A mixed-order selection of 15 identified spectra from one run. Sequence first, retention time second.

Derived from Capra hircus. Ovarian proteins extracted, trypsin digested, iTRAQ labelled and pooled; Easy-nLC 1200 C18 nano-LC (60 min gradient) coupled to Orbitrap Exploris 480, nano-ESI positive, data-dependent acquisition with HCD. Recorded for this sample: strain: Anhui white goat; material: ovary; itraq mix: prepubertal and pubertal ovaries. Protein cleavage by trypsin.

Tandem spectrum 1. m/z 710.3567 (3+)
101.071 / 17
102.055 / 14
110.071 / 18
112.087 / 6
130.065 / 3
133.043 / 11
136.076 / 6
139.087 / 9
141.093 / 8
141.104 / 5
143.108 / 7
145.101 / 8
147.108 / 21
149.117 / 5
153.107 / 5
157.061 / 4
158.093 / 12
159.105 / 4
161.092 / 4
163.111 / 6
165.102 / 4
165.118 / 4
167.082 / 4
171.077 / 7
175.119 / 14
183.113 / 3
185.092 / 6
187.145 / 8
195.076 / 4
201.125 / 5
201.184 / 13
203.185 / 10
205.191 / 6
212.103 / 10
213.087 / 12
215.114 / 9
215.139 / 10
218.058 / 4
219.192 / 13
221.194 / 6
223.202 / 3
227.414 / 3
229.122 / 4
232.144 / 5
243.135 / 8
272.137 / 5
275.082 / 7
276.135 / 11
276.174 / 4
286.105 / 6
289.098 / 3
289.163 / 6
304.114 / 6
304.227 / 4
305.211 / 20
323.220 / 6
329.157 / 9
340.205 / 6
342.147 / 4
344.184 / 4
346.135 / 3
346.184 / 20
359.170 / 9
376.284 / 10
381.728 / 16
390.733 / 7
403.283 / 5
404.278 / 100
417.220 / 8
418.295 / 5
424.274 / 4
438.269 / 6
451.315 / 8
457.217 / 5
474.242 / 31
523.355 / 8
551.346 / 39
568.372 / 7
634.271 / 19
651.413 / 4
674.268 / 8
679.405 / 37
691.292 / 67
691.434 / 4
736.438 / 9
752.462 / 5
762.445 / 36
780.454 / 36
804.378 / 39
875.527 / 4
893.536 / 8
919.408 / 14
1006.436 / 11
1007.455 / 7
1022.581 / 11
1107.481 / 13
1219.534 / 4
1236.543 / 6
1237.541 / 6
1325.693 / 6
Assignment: [+304.2054]-VFQTLETSDLGC[+57.0215]GAGGGR
Certainty: firm
Ion assignments: {"404.278": "b1", "691.292": "y8", "551.346": "b2", "804.378": "y9", "679.405": "b3", "780.454": "b4", "762.445": "b4-H2O", "474.242": "y6", "346.184": "y4", "305.211": "tag ion", "634.271": "y7", "101.071": "imm Q", "919.408": "y10", "175.119": "y1", "102.055": "imm E", "1107.481": "y12", "158.093": "y1-NH3", "1022.581": "b6", "1006.436": "y11", "133.043": "imm C(cam)", "276.135": "FQ internal", "215.139": "TL internal", "376.284": "a1", "329.157": "y4-NH3", "215.114": "y2-NH3", "893.536": "b5", "674.268": "y8-NH3", "187.145": "TL-CO internal", "523.355": "a2", "417.220": "y5", "243.135": "LE internal", "275.082": "GC[+57.0215]G internal", "289.163": "y3", "112.087": "imm R-NH3", "1237.541": "y13 isotope", "1236.543": "y13", "1325.693": "b9", "286.105": "TSD-H2O internal", "304.114": "TSD internal", "752.462": "a4", "272.137": "y3-NH3", "457.217": "y6-NH3", "232.144": "y2", "218.058": "GC[+57.0215] internal", "651.413": "a3", "875.527": "b5-H2O", "344.184": "TLE internal", "289.098": "C[+57.0215]GA internal"}
Recorded at 49.2 min

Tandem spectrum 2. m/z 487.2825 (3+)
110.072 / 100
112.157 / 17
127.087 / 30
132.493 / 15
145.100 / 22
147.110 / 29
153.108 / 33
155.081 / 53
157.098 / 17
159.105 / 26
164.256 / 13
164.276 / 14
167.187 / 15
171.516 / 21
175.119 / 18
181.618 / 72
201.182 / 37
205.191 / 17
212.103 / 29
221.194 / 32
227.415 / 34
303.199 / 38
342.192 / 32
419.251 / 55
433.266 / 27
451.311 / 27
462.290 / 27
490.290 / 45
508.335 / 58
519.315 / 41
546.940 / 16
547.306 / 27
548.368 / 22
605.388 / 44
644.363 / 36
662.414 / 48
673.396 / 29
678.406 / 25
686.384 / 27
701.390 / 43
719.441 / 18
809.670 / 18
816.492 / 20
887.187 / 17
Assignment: [+304.2054]-AGNPGPGGPK[+304.2054]
Certainty: firm
Ion assignments: {"662.414": "y4", "605.388": "y3", "701.390": "b5", "519.315": "a3", "303.199": "y3^2", "644.363": "b4", "212.103": "GPG internal", "547.306": "b3", "451.311": "y1", "433.266": "b2", "548.368": "y2", "816.492": "y6"}
Recorded at 21.6 min

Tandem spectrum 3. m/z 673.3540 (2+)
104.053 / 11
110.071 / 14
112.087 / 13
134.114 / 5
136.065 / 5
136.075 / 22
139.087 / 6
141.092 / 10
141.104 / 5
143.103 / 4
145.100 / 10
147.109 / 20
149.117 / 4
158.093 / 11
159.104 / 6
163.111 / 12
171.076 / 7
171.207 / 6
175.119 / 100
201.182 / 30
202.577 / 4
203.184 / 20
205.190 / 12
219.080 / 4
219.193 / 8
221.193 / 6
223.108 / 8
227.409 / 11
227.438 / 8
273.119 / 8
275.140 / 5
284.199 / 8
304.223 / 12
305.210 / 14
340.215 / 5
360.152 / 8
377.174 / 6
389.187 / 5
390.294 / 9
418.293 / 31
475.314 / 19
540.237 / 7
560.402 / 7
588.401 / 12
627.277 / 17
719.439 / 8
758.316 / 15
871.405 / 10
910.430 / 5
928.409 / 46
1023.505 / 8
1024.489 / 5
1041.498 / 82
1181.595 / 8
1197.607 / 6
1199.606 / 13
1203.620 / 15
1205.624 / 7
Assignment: [+304.2054]-LGLMSYSDR
Certainty: firm
Ion assignments: {"175.119": "y1", "928.409": "y8", "418.293": "b1", "136.075": "imm Y", "475.314": "b2", "627.277": "y5", "758.316": "y6", "305.210": "tag ion", "112.087": "imm R-NH3", "588.401": "b3", "158.093": "y1-NH3", "104.053": "imm M", "871.405": "y7", "390.294": "a1", "719.439": "b4", "273.119": "y2-NH3", "360.152": "y3-NH3", "560.402": "a3", "540.237": "y4", "377.174": "y3", "219.080": "MS internal"}
Recorded at 43.0 min

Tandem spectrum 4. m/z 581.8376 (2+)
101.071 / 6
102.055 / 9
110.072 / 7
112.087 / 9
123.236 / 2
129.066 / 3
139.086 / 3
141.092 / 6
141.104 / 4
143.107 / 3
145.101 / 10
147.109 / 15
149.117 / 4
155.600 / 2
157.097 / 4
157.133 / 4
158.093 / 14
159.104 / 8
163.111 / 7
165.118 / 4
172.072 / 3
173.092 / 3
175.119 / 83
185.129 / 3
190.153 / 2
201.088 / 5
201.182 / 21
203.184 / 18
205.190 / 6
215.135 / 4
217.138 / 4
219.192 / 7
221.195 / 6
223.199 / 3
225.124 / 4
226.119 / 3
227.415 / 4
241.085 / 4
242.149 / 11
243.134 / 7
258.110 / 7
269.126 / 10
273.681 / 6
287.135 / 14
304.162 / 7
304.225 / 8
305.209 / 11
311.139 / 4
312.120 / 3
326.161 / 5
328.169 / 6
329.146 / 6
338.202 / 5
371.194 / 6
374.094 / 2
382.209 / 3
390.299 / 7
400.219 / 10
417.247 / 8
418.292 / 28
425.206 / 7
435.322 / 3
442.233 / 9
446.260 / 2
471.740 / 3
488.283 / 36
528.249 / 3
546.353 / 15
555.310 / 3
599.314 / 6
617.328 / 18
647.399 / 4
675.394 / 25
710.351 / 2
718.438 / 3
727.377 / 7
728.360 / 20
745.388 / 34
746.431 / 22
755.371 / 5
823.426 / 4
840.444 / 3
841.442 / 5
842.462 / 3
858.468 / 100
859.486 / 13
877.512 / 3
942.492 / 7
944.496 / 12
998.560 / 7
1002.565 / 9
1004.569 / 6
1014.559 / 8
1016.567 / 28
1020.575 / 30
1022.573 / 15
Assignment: [+304.2054]-LQEALER
Certainty: firm
Ion assignments: {"175.119": "y1", "488.283": "y4", "745.388": "y6", "418.292": "b1", "675.394": "b3", "746.431": "b4", "728.360": "y6-NH3", "617.328": "y5", "546.353": "b2", "158.093": "y1-NH3", "287.135": "y2-NH3", "400.219": "y3-NH3", "442.233": "QEAL internal", "112.087": "imm R-NH3", "102.055": "imm E", "417.247": "y3", "390.299": "a1", "304.162": "y2", "727.377": "y6-H2O", "101.071": "imm Q", "599.314": "y5-H2O", "329.146": "QEA internal", "647.399": "a3", "718.438": "a4"}
Recorded at 36.3 min

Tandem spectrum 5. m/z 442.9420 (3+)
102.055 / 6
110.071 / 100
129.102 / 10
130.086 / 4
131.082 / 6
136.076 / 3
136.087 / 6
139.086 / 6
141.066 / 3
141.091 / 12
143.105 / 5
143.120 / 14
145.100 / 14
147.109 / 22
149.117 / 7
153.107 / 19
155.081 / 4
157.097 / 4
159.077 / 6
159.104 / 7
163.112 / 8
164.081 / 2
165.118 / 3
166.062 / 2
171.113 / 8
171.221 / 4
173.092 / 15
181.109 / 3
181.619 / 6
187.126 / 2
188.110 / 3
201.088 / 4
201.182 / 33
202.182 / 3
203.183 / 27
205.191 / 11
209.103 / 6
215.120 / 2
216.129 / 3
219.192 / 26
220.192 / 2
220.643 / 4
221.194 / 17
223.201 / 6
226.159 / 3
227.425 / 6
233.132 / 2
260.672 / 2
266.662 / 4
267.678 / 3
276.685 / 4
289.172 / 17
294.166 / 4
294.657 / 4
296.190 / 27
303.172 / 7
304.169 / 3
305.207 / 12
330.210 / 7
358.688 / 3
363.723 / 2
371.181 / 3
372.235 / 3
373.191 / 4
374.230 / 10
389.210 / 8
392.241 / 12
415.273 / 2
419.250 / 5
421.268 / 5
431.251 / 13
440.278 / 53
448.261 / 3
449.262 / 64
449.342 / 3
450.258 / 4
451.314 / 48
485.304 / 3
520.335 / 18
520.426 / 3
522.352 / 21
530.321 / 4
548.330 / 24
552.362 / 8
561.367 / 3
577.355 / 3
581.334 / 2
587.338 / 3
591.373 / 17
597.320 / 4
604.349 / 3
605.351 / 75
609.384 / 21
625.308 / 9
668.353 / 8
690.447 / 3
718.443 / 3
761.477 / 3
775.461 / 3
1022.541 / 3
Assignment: [+304.2054]-SGVGLGTK[+304.2054]
Certainty: firm
Ion assignments: {"605.351": "b4", "449.262": "b2", "451.314": "y1", "296.190": "y3-H2O^2", "548.330": "b3", "609.384": "y3", "520.335": "a3", "591.373": "y3-H2O", "431.251": "b2-H2O", "392.241": "b1", "552.362": "y2", "421.268": "a2", "276.685": "y2^2", "530.321": "b3-H2O", "577.355": "a4", "587.338": "b4-H2O", "718.443": "b5", "226.159": "y1^2", "761.477": "y5-H2O", "775.461": "b6", "267.678": "y2-H2O^2"}
Recorded at 28.6 min

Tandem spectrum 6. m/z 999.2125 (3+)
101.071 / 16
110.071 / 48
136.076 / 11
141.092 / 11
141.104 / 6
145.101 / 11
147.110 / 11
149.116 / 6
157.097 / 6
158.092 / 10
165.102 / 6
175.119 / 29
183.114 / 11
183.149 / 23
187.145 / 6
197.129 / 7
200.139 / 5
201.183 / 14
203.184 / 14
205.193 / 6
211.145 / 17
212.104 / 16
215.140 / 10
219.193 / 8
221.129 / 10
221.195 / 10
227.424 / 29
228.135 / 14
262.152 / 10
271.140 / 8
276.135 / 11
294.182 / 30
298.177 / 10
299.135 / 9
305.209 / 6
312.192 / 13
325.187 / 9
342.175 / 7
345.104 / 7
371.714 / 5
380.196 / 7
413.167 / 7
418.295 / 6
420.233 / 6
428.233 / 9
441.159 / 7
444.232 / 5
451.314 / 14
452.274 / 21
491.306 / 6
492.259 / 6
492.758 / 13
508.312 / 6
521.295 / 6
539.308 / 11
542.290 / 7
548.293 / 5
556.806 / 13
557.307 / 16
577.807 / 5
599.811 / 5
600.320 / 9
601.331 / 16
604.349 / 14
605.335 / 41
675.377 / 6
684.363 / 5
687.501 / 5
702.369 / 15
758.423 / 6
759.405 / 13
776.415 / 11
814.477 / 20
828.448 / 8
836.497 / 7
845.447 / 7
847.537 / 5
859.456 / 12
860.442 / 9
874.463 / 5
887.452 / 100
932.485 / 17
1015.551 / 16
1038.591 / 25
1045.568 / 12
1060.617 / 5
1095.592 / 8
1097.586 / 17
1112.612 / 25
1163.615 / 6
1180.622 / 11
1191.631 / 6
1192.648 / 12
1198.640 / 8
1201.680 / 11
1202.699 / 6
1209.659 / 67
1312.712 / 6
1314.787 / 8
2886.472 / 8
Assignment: [+304.2054]-FSYGQPLTLTFQVPPGGSPLSTQLR
Certainty: firm
Ion assignments: {"887.452": "b5", "1209.659": "y12", "605.335": "y12^2", "294.182": "VPP internal", "175.119": "y1", "1112.612": "y11", "452.274": "b1", "814.477": "y7", "1097.586": "b7", "101.071": "imm Q", "557.307": "y11^2 isotope", "212.104": "PGG internal", "1015.551": "y10", "702.369": "b3", "604.349": "y5", "312.192": "PLT internal", "556.806": "y11^2", "759.405": "b4", "1192.648": "y12-NH3", "859.456": "a5", "136.076": "imm Y", "539.308": "b2", "1180.622": "b8-H2O", "158.092": "y1-NH3", "298.177": "SPL internal", "299.135": "PGGS internal", "325.187": "QVP internal", "1095.592": "y11-NH3", "1198.640": "b8", "521.295": "b2-H2O", "1191.631": "y12-H2O", "548.293": "y11-NH3^2", "684.363": "b3-H2O"}
Recorded at 57.4 min

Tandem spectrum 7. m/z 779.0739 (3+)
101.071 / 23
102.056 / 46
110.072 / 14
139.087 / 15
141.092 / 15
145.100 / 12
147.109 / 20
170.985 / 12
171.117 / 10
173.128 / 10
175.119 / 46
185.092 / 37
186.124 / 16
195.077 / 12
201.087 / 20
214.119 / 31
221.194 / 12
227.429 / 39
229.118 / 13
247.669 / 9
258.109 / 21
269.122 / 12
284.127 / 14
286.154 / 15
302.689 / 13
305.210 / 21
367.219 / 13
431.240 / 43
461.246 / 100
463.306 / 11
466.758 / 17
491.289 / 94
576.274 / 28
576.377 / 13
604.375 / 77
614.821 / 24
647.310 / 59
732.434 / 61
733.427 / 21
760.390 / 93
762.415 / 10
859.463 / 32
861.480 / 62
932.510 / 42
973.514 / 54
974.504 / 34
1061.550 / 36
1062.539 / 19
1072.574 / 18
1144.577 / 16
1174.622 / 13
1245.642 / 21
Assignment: [+304.2054]-WIQEAETTVNVLADASQR
Certainty: firm
Ion assignments: {"461.246": "y4", "491.289": "b1", "760.390": "y7", "604.375": "b2", "861.480": "b4", "732.434": "b3", "647.310": "y6", "973.514": "y9", "102.056": "imm E", "175.119": "y1", "932.510": "b5", "1061.550": "b6", "859.463": "y8", "214.119": "VN internal", "576.274": "y5", "101.071": "imm Q", "305.210": "tag ion", "258.109": "QE internal", "1245.642": "b8-H2O", "201.087": "EA internal", "1072.574": "y10", "186.124": "VN-CO internal", "1144.577": "b7-H2O", "286.154": "y2-NH3", "576.377": "a2"}
Recorded at 59.4 min

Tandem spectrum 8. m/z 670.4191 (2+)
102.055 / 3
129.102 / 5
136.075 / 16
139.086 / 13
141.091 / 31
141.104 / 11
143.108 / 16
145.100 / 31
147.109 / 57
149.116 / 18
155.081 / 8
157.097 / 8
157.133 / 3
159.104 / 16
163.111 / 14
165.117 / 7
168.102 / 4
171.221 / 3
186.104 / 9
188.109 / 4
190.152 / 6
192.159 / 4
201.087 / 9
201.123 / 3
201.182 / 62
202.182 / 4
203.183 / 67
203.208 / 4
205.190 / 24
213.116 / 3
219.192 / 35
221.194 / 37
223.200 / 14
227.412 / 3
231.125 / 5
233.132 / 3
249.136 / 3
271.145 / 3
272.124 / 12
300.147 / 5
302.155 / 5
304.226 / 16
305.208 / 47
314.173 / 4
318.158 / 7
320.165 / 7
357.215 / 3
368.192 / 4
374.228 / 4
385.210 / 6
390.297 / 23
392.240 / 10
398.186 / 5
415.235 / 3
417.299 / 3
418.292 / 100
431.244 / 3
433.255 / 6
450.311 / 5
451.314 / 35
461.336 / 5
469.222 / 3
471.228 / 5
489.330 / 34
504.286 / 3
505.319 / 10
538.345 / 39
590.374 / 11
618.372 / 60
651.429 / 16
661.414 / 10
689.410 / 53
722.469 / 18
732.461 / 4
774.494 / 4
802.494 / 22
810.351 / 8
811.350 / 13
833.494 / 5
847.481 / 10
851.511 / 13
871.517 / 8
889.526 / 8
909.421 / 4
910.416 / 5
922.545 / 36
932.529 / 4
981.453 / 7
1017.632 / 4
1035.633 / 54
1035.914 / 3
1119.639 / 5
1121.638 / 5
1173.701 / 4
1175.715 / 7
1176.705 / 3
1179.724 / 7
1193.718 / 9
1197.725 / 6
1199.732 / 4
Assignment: [+304.2054]-IAEALSK[+304.2054]
Certainty: firm
Ion assignments: {"418.292": "b1", "618.372": "b3", "689.410": "b4", "305.208": "tag ion", "538.345": "y2", "922.545": "y6", "451.314": "y1", "489.330": "b2", "390.297": "a1", "802.494": "b5", "722.469": "y4", "651.429": "y3", "851.511": "y5", "272.124": "AEA internal", "590.374": "a3", "661.414": "precursor-H2O^2", "871.517": "b6-H2O", "889.526": "b6", "833.494": "y5-H2O", "461.336": "a2", "774.494": "a5", "102.055": "imm E"}
Recorded at 40.0 min

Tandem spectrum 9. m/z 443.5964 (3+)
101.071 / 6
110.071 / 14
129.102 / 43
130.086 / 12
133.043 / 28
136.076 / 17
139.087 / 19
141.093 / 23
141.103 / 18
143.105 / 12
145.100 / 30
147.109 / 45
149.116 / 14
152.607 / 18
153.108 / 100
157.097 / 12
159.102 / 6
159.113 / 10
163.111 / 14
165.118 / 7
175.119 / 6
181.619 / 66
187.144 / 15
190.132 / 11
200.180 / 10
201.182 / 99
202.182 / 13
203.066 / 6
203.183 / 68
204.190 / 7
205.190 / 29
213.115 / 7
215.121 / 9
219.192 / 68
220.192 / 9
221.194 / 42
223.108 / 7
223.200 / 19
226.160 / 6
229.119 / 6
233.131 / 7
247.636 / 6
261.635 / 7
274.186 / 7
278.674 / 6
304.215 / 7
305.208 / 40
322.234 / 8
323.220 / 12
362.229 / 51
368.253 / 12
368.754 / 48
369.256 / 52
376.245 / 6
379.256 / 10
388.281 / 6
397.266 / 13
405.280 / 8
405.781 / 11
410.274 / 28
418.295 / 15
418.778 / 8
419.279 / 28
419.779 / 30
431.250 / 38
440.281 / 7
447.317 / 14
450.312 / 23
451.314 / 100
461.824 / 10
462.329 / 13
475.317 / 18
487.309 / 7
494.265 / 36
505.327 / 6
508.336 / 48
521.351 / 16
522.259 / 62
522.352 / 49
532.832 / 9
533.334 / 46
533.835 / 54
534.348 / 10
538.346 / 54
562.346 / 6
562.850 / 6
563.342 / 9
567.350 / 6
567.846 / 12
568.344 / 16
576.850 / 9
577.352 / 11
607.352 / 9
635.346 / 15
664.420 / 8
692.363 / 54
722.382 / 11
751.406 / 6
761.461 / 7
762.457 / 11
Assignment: [+304.2054]-GC[+57.0215]LGVSK[+304.2054]
Certainty: firm
Ion assignments: {"451.314": "y1", "522.259": "b2", "538.346": "y2", "692.363": "b4", "362.229": "b1", "305.208": "tag ion", "494.265": "a2", "133.043": "imm C(cam)", "635.346": "b3", "607.352": "a3", "226.160": "y1^2"}
Recorded at 28.9 min

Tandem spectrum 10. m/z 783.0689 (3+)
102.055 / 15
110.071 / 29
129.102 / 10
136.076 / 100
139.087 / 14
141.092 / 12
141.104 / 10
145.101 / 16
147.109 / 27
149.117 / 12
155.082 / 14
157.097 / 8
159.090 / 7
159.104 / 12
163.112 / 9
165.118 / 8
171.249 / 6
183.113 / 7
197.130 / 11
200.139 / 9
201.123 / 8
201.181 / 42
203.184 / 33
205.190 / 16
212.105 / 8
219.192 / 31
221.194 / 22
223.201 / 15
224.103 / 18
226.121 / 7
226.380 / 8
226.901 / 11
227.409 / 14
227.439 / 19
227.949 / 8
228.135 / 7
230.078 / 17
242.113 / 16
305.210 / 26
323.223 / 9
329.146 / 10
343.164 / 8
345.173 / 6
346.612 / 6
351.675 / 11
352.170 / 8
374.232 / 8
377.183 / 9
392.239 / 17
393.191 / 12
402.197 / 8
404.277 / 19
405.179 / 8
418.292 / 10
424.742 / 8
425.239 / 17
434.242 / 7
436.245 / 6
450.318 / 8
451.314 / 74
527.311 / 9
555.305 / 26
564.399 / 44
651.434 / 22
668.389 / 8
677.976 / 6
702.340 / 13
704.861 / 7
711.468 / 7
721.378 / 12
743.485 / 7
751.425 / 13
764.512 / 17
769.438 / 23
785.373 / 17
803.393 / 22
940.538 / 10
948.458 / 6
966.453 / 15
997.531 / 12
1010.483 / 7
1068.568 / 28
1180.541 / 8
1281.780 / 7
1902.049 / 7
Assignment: [+304.2054]-SYM[+15.9949]TYVDNIDNFLK[+304.2054]
Certainty: firm
Ion assignments: {"136.076": "imm Y", "451.314": "y1", "564.399": "y2", "305.210": "tag ion", "555.305": "b2", "803.393": "b4", "785.373": "b4-H2O", "392.239": "b1", "966.453": "b5", "702.340": "b3", "940.538": "y5", "329.146": "VDN internal", "527.311": "y6^2", "1180.541": "b7", "711.468": "y3"}
Another precursor seems to contribute: [+304.2054]-VTYTPMAPGSYLISIK[+304.2054], charge 3, m/z 783.78; its peaks: y3 651.434, b3 668.389, y4 764.512, b4 769.438, b6 997.531, b7 1068.568
Recorded at 54.9 min

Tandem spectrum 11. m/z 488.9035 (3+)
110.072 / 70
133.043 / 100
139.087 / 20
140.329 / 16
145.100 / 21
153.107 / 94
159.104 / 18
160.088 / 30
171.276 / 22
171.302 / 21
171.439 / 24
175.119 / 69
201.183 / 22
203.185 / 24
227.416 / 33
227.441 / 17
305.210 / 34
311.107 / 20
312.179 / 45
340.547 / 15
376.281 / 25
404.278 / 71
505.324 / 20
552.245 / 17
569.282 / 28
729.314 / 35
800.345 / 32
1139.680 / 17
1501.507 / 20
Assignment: [+304.2054]-VTC[+57.0215]AC[+57.0215]QEHR
Certainty: firm
Ion assignments: {"133.043": "imm C(cam)", "404.278": "b1", "110.072": "imm H", "175.119": "y1", "312.179": "y2", "729.314": "y5", "800.345": "y6", "569.282": "y4", "376.281": "a1", "505.324": "b2", "552.245": "y4-NH3"}
Recorded at 18.3 min

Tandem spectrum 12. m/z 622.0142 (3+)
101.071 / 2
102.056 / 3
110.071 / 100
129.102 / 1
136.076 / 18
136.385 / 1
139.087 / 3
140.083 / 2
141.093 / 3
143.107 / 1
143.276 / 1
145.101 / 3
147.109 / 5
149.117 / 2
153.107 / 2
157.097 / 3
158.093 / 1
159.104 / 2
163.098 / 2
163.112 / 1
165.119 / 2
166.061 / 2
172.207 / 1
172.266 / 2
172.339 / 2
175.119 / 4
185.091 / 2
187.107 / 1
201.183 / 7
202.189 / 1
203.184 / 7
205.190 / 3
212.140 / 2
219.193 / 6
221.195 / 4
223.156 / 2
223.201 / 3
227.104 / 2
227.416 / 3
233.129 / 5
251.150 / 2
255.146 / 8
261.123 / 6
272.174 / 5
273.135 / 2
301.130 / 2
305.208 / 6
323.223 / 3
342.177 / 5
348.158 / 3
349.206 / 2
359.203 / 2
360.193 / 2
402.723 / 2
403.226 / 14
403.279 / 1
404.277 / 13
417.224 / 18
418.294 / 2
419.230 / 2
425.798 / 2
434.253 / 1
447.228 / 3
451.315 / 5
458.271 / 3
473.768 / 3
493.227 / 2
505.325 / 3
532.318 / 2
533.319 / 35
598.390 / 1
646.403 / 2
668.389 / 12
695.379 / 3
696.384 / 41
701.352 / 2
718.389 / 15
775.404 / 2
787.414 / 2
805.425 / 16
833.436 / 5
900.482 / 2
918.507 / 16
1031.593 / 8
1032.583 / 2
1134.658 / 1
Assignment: [+304.2054]-VEYHLLSPYVSPR
Certainty: firm
Ion assignments: {"110.071": "imm H", "696.384": "b3", "533.319": "b2", "417.224": "b4^2", "136.076": "imm Y", "805.425": "y7", "918.507": "y8", "718.389": "y6", "404.277": "b1", "668.389": "a3", "1031.593": "y9", "255.146": "y2-NH3", "261.123": "PY internal", "833.436": "b4", "272.174": "y2", "342.177": "y3-NH3", "233.129": "PY-CO internal", "175.119": "y1", "102.056": "imm E", "157.097": "SP-CO internal", "458.271": "y4", "505.325": "a2", "348.158": "SPY internal", "473.768": "b5^2", "359.203": "y3", "360.193": "PYV internal", "251.150": "HL internal", "900.482": "y8-H2O", "273.135": "YH-CO internal", "701.352": "y6-NH3", "301.130": "YH internal", "787.414": "y7-H2O", "185.091": "SP internal", "223.156": "HL-CO internal", "187.107": "VS internal", "158.093": "y1-NH3"}
Recorded at 44.1 min

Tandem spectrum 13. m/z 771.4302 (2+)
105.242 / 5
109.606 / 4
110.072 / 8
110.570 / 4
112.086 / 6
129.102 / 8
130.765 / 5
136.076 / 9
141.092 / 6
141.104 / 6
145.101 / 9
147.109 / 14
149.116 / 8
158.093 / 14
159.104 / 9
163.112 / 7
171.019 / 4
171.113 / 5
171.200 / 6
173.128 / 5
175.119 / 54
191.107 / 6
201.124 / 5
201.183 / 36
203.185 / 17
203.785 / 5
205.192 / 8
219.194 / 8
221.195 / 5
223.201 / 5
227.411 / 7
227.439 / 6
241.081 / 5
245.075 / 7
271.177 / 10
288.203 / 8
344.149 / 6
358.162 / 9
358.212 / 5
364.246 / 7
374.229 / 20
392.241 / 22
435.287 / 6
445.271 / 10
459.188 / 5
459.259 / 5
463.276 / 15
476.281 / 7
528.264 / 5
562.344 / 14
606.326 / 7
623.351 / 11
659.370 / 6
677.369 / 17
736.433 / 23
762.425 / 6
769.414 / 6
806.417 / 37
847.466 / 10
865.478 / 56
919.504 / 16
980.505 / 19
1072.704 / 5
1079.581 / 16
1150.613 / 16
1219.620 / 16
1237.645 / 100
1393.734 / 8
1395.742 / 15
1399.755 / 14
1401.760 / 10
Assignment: [+304.2054]-SAVDELFTSLR
Certainty: good
Ion assignments: {"865.478": "y7", "175.119": "y1", "806.417": "b5", "736.433": "y6", "392.241": "b1", "980.505": "y8", "677.369": "b4", "1150.613": "y10", "919.504": "b6", "1079.581": "y9", "463.276": "b2", "562.344": "b3", "158.093": "y1-NH3", "623.351": "y5", "445.271": "b2-H2O", "847.466": "y7-H2O", "271.177": "y2-NH3", "358.162": "DEL internal", "288.203": "y2", "245.075": "DE internal", "476.281": "y4", "606.326": "y5-NH3", "364.246": "a1", "762.425": "precursor-H2O^2", "112.086": "imm R-NH3", "435.287": "a2", "659.370": "b4-H2O", "171.113": "AV internal", "459.259": "y4-NH3", "173.128": "SL-CO internal", "358.212": "y3-NH3", "201.124": "SL internal"}
Recorded at 53.6 min

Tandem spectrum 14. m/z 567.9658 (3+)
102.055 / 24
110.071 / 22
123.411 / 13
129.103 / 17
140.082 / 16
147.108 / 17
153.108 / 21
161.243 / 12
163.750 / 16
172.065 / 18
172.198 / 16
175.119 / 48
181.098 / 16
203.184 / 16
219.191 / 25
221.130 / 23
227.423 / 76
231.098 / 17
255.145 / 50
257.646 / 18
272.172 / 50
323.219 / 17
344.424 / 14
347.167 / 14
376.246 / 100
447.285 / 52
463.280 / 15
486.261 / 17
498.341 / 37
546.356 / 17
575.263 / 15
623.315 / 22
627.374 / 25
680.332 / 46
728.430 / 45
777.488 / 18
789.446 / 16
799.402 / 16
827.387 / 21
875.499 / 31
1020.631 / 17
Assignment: [+304.2054]-ASC[+57.0215]GFFTELLPR
Certainty: firm
Ion assignments: {"376.246": "b1", "272.172": "y2", "255.145": "y2-NH3", "175.119": "y1", "680.332": "b4", "728.430": "y6", "498.341": "y4", "875.499": "y7", "627.374": "y5", "102.055": "imm E", "623.315": "b3", "827.387": "b5", "231.098": "TE internal", "799.402": "a5", "463.280": "b2"}
Recorded at 56.1 min

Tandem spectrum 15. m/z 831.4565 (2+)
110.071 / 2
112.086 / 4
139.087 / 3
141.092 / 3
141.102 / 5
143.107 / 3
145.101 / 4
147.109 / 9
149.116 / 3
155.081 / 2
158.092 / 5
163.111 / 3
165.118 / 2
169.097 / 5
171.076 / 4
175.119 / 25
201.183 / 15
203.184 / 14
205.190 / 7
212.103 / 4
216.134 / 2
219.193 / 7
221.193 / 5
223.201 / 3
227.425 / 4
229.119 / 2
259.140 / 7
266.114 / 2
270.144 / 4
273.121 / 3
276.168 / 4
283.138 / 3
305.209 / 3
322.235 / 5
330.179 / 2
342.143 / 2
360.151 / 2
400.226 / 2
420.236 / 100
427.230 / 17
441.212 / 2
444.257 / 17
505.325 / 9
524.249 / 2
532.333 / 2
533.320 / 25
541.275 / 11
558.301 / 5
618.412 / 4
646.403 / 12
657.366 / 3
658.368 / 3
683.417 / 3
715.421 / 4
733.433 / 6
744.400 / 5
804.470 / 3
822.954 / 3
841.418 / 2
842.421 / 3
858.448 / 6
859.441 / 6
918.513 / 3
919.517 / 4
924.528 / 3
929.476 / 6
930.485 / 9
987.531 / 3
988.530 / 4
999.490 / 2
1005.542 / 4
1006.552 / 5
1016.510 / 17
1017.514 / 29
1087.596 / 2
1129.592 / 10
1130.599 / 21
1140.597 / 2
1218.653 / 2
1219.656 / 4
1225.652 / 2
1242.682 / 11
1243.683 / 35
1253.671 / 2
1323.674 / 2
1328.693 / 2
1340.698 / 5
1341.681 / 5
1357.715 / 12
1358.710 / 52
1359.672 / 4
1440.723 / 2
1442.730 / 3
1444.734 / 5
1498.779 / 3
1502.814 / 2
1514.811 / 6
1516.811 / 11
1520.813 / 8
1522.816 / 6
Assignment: [+304.2054]-DLLSANSVNPATR
Certainty: firm
Ion assignments: {"420.236": "b1", "175.119": "y1", "533.320": "b2", "444.257": "y4", "427.230": "y4-NH3", "1016.510": "y10", "646.403": "b3", "1242.682": "y12", "541.275": "y5-NH3", "1129.592": "y11", "505.325": "a2", "259.140": "y2-NH3", "929.476": "y9", "858.448": "y8", "733.433": "b4", "744.400": "y7", "158.092": "y1-NH3", "558.301": "y5", "141.102": "PA-CO internal", "169.097": "PA internal", "1005.542": "b7", "276.168": "y2", "112.086": "imm R-NH3", "988.530": "b7-NH3", "270.144": "PAT internal", "618.412": "a3", "212.103": "NP internal", "715.421": "b4-H2O", "987.531": "b7-H2O", "283.138": "NPA internal", "804.470": "b5", "305.209": "tag ion", "918.513": "b6", "657.366": "y6", "822.954": "precursor-NH3^2", "273.121": "SAN internal", "360.151": "SANS internal", "999.490": "y10-NH3", "1225.652": "y12-NH3", "330.179": "y3-NH3", "1087.596": "b8-NH3", "841.418": "y8-NH3", "1218.653": "b9"}
Recorded at 37.3 min